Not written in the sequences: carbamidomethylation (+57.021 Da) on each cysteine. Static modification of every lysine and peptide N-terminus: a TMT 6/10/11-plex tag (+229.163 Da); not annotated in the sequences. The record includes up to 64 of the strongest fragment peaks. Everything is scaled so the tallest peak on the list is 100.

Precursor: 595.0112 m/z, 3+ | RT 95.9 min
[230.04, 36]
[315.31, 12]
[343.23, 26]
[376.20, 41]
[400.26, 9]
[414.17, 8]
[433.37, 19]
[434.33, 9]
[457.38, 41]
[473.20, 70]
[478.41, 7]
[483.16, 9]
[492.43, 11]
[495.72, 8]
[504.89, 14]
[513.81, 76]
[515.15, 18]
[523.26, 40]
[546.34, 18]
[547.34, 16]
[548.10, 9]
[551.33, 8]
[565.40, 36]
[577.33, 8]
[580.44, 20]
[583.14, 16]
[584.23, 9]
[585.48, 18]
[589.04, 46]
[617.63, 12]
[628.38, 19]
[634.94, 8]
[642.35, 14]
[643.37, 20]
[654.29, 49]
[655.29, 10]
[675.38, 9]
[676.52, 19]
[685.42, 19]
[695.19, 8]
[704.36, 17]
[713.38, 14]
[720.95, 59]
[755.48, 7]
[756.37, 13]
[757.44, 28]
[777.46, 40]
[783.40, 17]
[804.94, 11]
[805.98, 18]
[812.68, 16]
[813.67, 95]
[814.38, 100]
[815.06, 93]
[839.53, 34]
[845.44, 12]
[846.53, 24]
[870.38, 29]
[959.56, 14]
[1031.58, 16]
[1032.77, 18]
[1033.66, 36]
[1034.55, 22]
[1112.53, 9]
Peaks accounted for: 376.20 (y1+ +K), 523.26 (y2+ +F), 654.29 (y3+ +M), 783.40 (y4+ +E), 870.38 (y5+ +S), 513.81 (y6++ +R), 634.94 (y8++ +IE), 685.42 (y9++ +T), 720.95 (y10++ +A), 343.23 (b1+ +L), 414.17 (b2+ +A), 515.15 (b3+ +T), 628.38 (b4+ +I), 757.44 (b5+ +E), 457.38 (b6++ +R), 565.40 (b8++ +SE), 704.36 (b10++ +MF), 504.89 (y6-H2O++), 589.04 (p-H2O+++), 655.29 (y3+ isotope)
Assignment: LATIERSEMFK, probability 99%
Mods: only the fixed ones; Chemical formula: C74[13C]8H137N17[15N]2O22S; Theoretical neutral mass: 1782.0115 Da; Precursor mass error: +0.1 ppm; Matched intensity: 38%; Bond coverage: 10 of 10; Source protein: Collagen alpha-1(IV) chain (COL4A1, P02462); Residues: 1633-1643; Species: Homo sapiens; Measured neutral mass: 1782.012 Da; Specificity: one end was not made by the enzyme

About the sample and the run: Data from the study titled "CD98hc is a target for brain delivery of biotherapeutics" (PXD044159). The sample under study is from Homo sapiens. Digestion was done with trypsin. Which instrument and fragmentation? Orbitrap Fusion and CID. Low-resolution MS/MS; allow 0.5 m/z on fragment masses.